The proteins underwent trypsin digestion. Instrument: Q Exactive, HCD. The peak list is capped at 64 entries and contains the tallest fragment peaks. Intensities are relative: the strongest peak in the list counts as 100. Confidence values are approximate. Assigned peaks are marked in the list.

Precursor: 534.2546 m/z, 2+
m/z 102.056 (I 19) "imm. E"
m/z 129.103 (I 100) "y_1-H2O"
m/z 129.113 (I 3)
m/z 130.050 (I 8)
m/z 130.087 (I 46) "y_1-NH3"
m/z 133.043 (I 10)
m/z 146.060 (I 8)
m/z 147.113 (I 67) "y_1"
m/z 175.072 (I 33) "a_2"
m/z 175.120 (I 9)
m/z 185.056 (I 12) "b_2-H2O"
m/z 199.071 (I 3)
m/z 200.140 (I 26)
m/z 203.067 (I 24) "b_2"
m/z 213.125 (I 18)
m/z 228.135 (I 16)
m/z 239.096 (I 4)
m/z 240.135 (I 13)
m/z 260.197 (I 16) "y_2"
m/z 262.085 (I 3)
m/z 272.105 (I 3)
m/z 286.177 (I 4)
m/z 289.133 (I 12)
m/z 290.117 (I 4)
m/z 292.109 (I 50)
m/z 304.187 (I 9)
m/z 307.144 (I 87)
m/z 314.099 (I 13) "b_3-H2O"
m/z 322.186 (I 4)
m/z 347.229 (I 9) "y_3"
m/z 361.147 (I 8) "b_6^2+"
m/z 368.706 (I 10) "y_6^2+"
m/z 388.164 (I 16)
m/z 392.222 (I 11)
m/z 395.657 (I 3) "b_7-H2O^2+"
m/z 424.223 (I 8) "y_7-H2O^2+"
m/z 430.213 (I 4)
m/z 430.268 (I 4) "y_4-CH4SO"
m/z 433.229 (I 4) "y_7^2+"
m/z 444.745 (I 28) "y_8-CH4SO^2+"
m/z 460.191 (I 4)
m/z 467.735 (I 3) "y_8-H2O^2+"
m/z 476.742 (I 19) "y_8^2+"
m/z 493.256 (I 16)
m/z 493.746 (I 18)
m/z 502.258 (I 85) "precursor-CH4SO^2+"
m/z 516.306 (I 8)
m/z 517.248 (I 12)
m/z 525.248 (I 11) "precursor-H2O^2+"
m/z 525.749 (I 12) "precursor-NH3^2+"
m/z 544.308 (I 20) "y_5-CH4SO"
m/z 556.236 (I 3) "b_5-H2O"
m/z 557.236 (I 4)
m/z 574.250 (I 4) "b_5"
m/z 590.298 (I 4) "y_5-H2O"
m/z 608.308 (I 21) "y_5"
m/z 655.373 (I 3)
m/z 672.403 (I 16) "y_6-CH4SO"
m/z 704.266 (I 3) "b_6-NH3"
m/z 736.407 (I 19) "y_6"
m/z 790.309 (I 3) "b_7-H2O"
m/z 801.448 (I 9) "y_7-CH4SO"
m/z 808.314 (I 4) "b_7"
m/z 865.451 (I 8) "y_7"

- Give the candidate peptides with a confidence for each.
  DSEKNM(+15.99)SIK
Assignment confidence: 0.99

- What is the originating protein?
  26S proteasome regulatory subunit 8 (PSMC5, P62195), residues 394 to 402.

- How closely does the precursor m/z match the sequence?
  Calculated m/z 534.2555 implies an error of -1.7 ppm.

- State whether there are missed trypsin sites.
  1, namely after K4.

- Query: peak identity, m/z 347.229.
  m/z 347.229 corresponds to y_3, i.e. the last 3 residues (SIK), charge 1+.